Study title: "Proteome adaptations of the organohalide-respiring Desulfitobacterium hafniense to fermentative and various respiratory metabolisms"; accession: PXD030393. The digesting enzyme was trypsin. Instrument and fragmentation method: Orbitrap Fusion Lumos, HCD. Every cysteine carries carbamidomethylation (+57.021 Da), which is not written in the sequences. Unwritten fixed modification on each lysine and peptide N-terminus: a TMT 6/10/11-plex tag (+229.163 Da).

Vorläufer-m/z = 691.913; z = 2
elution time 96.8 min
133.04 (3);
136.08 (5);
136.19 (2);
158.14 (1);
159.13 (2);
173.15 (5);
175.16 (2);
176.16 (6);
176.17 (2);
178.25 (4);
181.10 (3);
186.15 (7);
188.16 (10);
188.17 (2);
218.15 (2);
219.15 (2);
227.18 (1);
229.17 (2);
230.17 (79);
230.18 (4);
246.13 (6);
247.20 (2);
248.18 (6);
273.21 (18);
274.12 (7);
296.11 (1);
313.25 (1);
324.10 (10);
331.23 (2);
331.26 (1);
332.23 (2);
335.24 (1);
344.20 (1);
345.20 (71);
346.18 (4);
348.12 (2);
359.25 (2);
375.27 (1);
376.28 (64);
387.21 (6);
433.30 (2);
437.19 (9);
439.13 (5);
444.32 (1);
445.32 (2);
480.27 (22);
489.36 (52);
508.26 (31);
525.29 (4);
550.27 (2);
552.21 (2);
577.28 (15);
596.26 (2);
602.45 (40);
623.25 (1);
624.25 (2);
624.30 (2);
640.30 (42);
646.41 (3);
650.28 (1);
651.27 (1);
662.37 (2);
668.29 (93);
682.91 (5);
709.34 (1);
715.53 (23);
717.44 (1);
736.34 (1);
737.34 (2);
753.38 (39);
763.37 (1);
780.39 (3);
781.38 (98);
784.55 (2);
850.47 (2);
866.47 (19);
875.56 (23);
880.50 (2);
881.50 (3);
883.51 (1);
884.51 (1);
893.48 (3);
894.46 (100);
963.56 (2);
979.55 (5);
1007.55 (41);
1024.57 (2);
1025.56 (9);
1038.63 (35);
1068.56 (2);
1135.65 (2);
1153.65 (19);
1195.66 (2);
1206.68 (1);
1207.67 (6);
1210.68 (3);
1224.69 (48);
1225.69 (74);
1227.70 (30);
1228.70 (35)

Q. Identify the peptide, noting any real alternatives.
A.
#1 DYCLLLK: near certain

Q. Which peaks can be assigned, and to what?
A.
376.28 → y1
489.36 → y2
602.45 → y3
715.53 → y4
875.56 → y5
1038.63 → y6
345.20 → b1
508.26 → b2
668.29 → b3
781.38 → b4
894.46 → b5
1007.55 → b6
359.25 → y1-NH3
650.28 → b3-H2O
763.37 → b4-H2O
480.27 → a2
640.30 → a3
753.38 → a4
866.47 → a5
979.55 → a6
682.91 → prec-H2O^2
227.18 → int. LL
246.13 → int. CL-CO
274.12 → int. CL
296.11 → int. YC-CO
324.10 → int. YC
387.21 → int. CLL
437.19 → int. YCL
550.27 → int. YCLL
133.04 → imm(C(cam))
136.08 → imm(Y)
230.17 → cleaved tag

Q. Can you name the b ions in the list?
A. b1, b2, b3, b4, b5 and b6.

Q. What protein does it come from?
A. Hydrogenase (NiFe) small subunit HydA (Dhaf_2743, B8FWF7), residues 255 to 261.

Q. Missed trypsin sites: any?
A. None were missed.